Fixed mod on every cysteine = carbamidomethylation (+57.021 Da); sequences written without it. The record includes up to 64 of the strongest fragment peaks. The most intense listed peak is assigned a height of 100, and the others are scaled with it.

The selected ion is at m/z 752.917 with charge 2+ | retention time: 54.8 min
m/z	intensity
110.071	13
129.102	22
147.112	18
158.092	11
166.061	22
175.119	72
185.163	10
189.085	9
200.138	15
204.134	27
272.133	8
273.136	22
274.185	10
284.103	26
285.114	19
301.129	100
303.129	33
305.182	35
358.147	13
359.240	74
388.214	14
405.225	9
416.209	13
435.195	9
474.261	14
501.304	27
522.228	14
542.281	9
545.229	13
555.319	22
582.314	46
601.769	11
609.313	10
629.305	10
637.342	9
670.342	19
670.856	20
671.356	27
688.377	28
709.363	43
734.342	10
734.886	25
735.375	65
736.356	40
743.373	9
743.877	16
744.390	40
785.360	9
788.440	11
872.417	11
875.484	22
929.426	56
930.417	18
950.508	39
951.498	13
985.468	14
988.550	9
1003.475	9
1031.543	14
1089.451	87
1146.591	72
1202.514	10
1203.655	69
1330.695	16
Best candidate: VLEGRPHIEDAIR
Certainty: firm, 98%
Runners-up: n/a
PTMs: none | Molecular formula: C65H109N21O20 | Monoisotopic mass: 1503.8158 Da | Intensity explained: 28% | Bond coverage: 6 of 12 | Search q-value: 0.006 | Precursor neutral mass: 1503.819 Da | Stretches of unproven order: V1-E3, G4-R5, P6-E9
Fragment ions:
110.071	13	imm H
129.102	22	?
147.112	18	?
158.092	11	y1-NH3
166.061	22	?
175.119	72	y1
185.163	10	a2
189.085	9	?
200.138	15	?
204.134	27	?
272.133	8	?
273.136	22	?
274.185	10	?
284.103	26	?
285.114	19	?
301.129	100	?
303.129	33	?
305.182	35	?
358.147	13	?
359.240	74	y3
388.214	14	?
405.225	9	?
416.209	13	?
435.195	9	?
474.261	14	y4
501.304	27	?
522.228	14	?
542.281	9	?
545.229	13	?
555.319	22	b5
582.314	46	y10++
601.769	11	?
609.313	10	b11++
629.305	10	?
637.342	9	?
670.342	19	?
670.856	20	?
671.356	27	?
688.377	28	?
709.363	43	?
734.342	10	?
734.886	25	?
735.375	65	?
736.356	40	?
743.373	9	?
743.877	16	?
744.390	40	precursor-NH3++
785.360	9	?
788.440	11	?
872.417	11	?
875.484	22	?
929.426	56	?
930.417	18	?
950.508	39	y8
951.498	13	?
985.468	14	?
988.550	9	?
1003.475	9	?
1031.543	14	b9
1089.451	87	?
1146.591	72	b10
1202.514	10	?
1203.655	69	?
1330.695	16	b12
Likely also present: YHGGTLSVTSPVTGK (2+, m/z 752.39): 147.112 y1, 204.134 y2, 301.129 b2, 305.182 y3, 358.147 b3, 788.440 y8, 1003.475 b10, 1203.655 y13

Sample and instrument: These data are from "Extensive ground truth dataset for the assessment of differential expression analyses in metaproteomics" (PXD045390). Proteins were proteolysed with trypsin. These are HCD spectra acquired on Orbitrap Exploris 480.